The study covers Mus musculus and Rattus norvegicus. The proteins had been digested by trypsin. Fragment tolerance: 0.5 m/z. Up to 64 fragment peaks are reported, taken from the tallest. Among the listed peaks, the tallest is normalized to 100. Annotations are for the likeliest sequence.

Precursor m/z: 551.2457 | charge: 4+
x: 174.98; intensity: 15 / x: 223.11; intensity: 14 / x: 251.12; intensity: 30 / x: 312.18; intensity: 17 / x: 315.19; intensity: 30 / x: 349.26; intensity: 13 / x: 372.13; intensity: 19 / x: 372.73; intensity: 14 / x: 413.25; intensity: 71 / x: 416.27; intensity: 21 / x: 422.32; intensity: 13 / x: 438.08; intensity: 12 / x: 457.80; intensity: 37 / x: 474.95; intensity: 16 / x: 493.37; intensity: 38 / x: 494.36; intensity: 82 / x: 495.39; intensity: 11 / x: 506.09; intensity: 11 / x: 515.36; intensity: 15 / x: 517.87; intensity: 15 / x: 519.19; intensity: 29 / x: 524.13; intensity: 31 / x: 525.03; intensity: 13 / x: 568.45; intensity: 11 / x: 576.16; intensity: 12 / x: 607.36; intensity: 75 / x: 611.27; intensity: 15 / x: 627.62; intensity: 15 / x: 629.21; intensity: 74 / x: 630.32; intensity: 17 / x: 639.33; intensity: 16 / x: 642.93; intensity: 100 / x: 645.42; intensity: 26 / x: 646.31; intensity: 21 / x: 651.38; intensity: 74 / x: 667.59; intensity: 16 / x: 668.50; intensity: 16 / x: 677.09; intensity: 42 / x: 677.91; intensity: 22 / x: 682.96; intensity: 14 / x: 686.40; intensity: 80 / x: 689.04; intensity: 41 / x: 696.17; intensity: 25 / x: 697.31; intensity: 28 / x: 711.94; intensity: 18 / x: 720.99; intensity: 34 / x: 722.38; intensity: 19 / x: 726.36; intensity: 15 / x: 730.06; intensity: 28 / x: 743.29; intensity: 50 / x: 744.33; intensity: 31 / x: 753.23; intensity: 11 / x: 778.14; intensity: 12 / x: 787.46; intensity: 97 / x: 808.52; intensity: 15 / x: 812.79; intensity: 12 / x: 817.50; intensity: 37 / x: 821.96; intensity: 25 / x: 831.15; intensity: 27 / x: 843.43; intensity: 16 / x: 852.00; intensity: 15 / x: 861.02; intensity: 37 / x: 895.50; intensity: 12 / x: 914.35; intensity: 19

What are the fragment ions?
174.98 y1 +R; 312.18 y2 +H; 413.25 y3 +T; 629.21 y5 +SE; 315.19 y5²⁺; 744.33 y6 +D; 372.73 y6²⁺; 416.27 y7²⁺ +S; 817.50 y14²⁺; 861.02 y15²⁺ +S; 651.38 y17³⁺ +AC[+57.0215]; 689.04 y18³⁺ +L; 251.12 b2 +HL; 607.36 b10²⁺; 642.93 b11²⁺ +A; 686.40 b12²⁺ +S; 730.06 b13²⁺ +S; 787.46 b14²⁺ +D; 895.50 b16²⁺ +SE; 611.27 y5-H2O; 720.99 b13-H2O²⁺; 821.96 b15-H2O²⁺; 223.11 a2; 630.32 y5 iso1

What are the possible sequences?
HLAC[+57.0215]SPERFDASSDSETHR - confident

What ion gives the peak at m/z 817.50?
The peak at m/z 817.50 is the ion y14²⁺, which here means the last 14 residues (PERFDASSDSETHR), charge 2+.

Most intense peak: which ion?
Peak at m/z 642.93, assigned b11²⁺: the first 11 residues (HLACSPERFDA), charge 2+.

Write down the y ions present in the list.
y1, y2, y3, y5, y6, y7, y14, y15, y17 and y18.